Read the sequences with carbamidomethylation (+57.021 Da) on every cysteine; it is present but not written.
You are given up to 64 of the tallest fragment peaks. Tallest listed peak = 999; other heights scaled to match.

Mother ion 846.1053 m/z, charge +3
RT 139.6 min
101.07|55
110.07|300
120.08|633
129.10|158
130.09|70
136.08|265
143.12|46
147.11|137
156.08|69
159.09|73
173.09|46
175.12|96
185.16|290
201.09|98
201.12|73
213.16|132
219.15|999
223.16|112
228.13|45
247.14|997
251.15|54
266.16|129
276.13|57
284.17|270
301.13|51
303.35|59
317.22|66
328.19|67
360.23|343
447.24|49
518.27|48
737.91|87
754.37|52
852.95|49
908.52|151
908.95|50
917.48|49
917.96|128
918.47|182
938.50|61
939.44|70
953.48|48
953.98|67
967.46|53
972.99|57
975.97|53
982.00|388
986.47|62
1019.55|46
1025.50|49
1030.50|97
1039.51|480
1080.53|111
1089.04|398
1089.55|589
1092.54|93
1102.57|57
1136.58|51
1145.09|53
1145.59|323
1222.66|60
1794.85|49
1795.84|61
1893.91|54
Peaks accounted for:
147.11  y1 +K
284.17  y2 +H
447.24  y3 +Y
518.27  y4 +A
1092.54  y9
737.91  y12++ +LLR
917.96  y15++ +MND
953.48  y16++ +A
982.00  y17++ +G
1039.51  y18++ +D
1089.04  y19++ +V
1145.59  y20++ +I
247.14  b2 +FV
360.23  b3 +I
129.10  y1-H2O
130.09  y1-NH3
266.16  y2-H2O
908.95  y15-H2O++
972.99  y17-H2O++
1030.50  y18-H2O++
1080.53  y19-NH3++
1136.58  y20-H2O++
219.15  a2
185.16  VI-CO internal
201.12  SL internal
213.16  VI internal
301.13  YH internal
328.19  IVD internal
110.07  imm. H
120.08  imm. F
136.08  imm. Y
918.47  y15++ 13C
953.98  y16++ 13C
1089.55  y19++ 13C
Interpretation: FVIVDGAMNDLLRPSLYNAYHK (confidence 0.99)
Elemental formula: C116H178N30O32S
Theoretical neutral mass: 2535.2944 Da
Error: -0.1 ppm
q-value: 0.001
Neutral mass: 2535.294 Da
Order taken from the database: F1-V2, M8-D10, L11-R13, P14-N18

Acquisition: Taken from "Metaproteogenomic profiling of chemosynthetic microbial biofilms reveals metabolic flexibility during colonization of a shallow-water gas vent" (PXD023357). Sample details: organism: microbial mat metagenome (Epsilon- and Gammaproteobacteria); material: filamentous microbial biofilm; setting: shallow-water marine gas vent, about 3 m depth; extract: total protein, Laemmli buffer and urea, in-gel trypsin digest; method: label-free nanoLC-MS/MS, C18, Q Exactive HF, data-dependent acquisition. Digestion enzyme: trypsin.